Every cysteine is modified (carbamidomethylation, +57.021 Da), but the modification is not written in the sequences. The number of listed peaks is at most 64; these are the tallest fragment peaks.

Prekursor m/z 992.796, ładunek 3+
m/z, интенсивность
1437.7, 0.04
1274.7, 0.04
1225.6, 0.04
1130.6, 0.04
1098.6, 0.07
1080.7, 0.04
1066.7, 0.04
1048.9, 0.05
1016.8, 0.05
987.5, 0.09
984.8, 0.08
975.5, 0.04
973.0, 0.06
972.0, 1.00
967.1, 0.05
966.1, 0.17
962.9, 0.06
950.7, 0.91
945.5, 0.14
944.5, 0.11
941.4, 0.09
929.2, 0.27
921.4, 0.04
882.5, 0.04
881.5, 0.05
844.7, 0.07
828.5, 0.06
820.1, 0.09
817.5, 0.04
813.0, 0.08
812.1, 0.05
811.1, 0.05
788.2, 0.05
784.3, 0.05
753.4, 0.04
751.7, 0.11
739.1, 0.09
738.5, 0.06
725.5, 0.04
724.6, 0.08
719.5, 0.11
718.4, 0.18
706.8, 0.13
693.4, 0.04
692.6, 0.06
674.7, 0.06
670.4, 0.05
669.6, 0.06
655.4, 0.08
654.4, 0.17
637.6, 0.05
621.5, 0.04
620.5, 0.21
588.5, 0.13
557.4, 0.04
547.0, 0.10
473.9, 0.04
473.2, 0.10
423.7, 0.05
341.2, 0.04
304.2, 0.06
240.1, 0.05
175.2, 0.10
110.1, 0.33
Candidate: MRHYEIVFM[+31.9898]VHPDQSEQVPGM[+15.9949]IER
Probability correct: 85%
PTMs: dioxidation on M9 and oxidation on M21 | Molecular formula: C128H198N36O40S3 | Calculated monoisotopic mass: 2975.3728 Da | Explained intensity: 40% | Backbone bonds with an ion: 11 of 23 | Observed mass: 2975.366 Da | Stretches of unproven order: M1-Y4, E5-F8, P12-D13, Q14-E16, P19-I22
Annotation:
m/z 175.2: y1
m/z 304.2: y2
m/z 718.4: y6
m/z 817.5: y7
m/z 945.5: y8
m/z 473.2: y8^2+
m/z 751.7: y13^2+
m/z 820.1: y14^2+
m/z 547.0: y14^3+
m/z 950.7: y16^2+
m/z 588.5: b4
m/z 620.5: b9^2+
m/z 738.5: b11^2+
m/z 844.7: b13^2+
m/z 1016.8: b16^2+
m/z 1080.7: b17^2+
m/z 110.1: immonium H

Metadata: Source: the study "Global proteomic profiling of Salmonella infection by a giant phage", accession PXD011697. The sample: organism: Salmonella enterica serovar Typhimurium; material: cells; medium: M9CA medium with glucose. Digest: trypsin. The mass spectrometer was Orbitrap Fusion Lumos. Fragment m/z values are accurate only to about 0.5.